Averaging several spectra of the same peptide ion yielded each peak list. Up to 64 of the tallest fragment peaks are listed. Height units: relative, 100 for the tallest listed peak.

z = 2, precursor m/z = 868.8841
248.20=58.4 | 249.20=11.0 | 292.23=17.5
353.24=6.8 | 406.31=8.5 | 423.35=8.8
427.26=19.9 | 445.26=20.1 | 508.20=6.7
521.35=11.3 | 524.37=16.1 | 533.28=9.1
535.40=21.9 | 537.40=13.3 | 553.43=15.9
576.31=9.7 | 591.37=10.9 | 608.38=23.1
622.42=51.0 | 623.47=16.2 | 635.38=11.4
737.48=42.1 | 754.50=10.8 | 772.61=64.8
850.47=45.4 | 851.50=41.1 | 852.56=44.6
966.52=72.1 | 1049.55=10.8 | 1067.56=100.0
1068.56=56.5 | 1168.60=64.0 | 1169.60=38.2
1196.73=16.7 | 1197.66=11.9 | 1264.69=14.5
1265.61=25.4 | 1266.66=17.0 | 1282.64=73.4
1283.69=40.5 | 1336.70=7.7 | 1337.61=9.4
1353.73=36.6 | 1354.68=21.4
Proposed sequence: YGYANTTNDDSTSVTK
Probability: 99%
Chemical formula: C72H109N19O31
Calculated monoisotopic mass: 1735.7537 Da
Ion assignments: y2 (248.20) | y5 (535.40) | y6 (622.42) | y7 (737.48) | y8 (852.56) | y9 (966.52) | y10 (1067.56) | y11 (1168.60) | y12 (1282.64) | y13 (1353.73) | y10-H2O (1049.55) | y12-H2O (1264.69) | y12-NH3 (1265.61) | y13-NH3 (1336.70) | b7-NH3 (754.50) | a4 (427.26) | y6+i (623.47) | y10+i (1068.56) | y11+i (1169.60) | y12-NH3+i (1266.66) | y12+i (1283.69) | y13+i (1354.68)

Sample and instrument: The specimen is from Zea mays. The data were collected using HCD fragmentation. The fragment scans are low resolution (about ±0.5 m/z).